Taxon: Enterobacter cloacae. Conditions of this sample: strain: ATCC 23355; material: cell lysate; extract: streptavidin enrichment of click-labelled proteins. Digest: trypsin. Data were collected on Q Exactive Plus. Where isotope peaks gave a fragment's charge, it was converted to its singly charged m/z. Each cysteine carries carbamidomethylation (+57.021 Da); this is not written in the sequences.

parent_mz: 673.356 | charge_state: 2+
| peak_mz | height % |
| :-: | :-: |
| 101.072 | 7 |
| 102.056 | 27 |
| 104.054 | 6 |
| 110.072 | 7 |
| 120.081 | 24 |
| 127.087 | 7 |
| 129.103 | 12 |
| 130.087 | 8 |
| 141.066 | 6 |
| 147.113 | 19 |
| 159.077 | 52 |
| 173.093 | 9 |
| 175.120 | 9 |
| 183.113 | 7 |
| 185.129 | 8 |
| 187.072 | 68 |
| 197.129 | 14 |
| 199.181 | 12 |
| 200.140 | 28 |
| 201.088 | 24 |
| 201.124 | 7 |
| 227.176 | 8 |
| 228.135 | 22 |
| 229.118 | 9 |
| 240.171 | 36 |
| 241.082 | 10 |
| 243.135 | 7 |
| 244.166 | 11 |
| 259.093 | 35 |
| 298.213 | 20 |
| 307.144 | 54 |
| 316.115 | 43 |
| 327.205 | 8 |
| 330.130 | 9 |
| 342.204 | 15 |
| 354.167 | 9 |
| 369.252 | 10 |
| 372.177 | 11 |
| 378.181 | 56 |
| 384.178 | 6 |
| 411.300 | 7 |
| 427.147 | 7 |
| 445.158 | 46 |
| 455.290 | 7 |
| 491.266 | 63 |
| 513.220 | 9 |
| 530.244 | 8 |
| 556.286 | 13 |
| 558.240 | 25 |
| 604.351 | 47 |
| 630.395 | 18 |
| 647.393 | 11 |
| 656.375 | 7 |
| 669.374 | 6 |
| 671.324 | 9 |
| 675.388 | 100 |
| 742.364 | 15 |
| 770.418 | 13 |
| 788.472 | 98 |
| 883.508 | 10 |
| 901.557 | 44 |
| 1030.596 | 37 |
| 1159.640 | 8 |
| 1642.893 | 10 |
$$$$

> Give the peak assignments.
147.11,y1
307.14,y2
378.18,y3
491.27,y4
604.35,y5
675.39,y6
788.47,y7
901.56,y8
1030.60,y9
1159.64,y10
187.07,b2
316.12,b3
445.16,b4
558.24,b5
671.32,b6
742.36,b7
129.10,y1-H2O
130.09,y1-NH3
427.15,b4-H2O
159.08,a2
530.24,a5
173.09,int(AE-CO)
185.13,int(LA)
199.18,int(LL-CO)
201.09,int(AE)
227.18,int(LL)
241.08,int(EE-H2O)
243.14,int(EL)
259.09,int(EE)
298.21,int(LLA)
330.13,int(AEE)
354.17,int(EEL-H2O)
369.25,int(AILA)
372.18,int(EEL)
411.30,int(LLAI)
102.06,imm E

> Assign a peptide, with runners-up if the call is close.
- DAEELLAILACK (0.99)

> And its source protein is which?
Alpha,alpha-phosphotrehalase (treC, A0A7H8U9P7), residues 397 to 408.

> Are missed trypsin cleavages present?
No missed cleavages.